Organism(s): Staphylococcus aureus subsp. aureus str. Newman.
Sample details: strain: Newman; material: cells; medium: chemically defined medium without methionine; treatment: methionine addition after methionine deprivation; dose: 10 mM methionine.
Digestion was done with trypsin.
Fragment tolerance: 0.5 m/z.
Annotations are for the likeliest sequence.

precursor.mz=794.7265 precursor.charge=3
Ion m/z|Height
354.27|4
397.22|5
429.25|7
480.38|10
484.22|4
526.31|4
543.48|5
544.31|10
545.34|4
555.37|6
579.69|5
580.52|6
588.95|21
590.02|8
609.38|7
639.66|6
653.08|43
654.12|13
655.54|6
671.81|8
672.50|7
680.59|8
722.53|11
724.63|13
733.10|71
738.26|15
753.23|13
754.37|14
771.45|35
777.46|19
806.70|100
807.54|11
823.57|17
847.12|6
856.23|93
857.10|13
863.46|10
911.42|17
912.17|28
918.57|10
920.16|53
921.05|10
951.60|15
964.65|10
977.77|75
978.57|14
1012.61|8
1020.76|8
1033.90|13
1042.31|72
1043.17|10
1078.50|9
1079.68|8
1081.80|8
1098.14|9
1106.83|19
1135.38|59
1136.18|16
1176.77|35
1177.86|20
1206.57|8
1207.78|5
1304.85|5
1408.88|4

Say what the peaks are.
480.38 → y4
609.38 → y5
722.53 → y6
823.57 → y7
951.60 → y8
1176.77 → y10
588.95 → y10^2
1304.85 → y11
653.08 → y11^2
733.10 → y12^2
806.70 → y13^2
856.23 → y14^2
920.16 → y15^2
977.77 → y16^2
1042.31 → y17^2
1106.83 → y18^2
738.26 → y18^3
1135.38 → y19^2
429.25 → b4
544.31 → b5
672.50 → b6
771.45 → b7
918.57 → b8
1078.50 → b9
1206.57 → b10
1033.90 → b17^2
847.12 → y14-H2O^2
526.31 → b5-H2O
754.37 → b7-NH3
545.34 → b5 13C
1177.86 → y10 13C

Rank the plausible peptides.
  LGEEDQVFC[Carbamidomethyl]KPQQTIEYIGK: 99%

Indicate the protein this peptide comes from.
Acetolactate synthase (ilvB, A0A0H3K9N7), residues 387 to 406.